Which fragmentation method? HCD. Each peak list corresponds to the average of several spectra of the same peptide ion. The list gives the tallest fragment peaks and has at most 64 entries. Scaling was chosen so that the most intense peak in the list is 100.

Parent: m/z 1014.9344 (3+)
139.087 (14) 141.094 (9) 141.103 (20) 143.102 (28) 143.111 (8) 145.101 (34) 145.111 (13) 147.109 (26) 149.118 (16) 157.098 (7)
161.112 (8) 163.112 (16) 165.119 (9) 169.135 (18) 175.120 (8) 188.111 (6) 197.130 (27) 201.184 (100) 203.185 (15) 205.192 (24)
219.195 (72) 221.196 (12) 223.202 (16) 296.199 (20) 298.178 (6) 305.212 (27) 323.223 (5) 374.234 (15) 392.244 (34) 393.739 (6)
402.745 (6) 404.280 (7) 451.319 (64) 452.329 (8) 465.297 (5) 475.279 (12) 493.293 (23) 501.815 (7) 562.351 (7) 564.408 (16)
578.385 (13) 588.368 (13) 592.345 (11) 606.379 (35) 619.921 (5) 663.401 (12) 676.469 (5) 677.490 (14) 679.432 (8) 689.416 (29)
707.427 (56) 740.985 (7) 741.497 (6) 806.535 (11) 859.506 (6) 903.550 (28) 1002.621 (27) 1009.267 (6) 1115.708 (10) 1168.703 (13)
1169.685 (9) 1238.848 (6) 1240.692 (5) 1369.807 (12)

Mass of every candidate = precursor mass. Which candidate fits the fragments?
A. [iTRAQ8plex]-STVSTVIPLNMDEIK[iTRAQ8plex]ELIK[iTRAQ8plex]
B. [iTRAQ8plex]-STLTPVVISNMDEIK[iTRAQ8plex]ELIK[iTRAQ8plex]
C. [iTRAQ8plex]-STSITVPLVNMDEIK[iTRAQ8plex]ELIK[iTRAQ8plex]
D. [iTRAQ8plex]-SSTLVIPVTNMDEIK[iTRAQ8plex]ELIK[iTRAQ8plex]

(B)
Matched b and y ions by option: 11 for A, 16 for B, 10 for C and 10 for D.

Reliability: 99%
Identified fragments: int(PVV) at 296.199, int(TPV) at 298.178, cleaved tag at 305.212, b1 at 392.244, y1 at 451.319, y1+i at 452.329, a2 at 465.297, b2-H2O at 475.279, b2 at 493.293, y2 at 564.408, a3 at 578.385, b3-H2O at 588.368, b3 at 606.379, y5²⁺ at 619.921, y6²⁺ at 676.469, y3 at 677.490, a4 at 679.432, b4-H2O at 689.416, b4 at 707.427, y7²⁺ at 740.985, y7²⁺+i at 741.497, y4 at 806.535, b6 at 903.550, b7 at 1002.621, parent-NH3³⁺ at 1009.267, b8 at 1115.708, y15²⁺ at 1168.703, y5 at 1238.848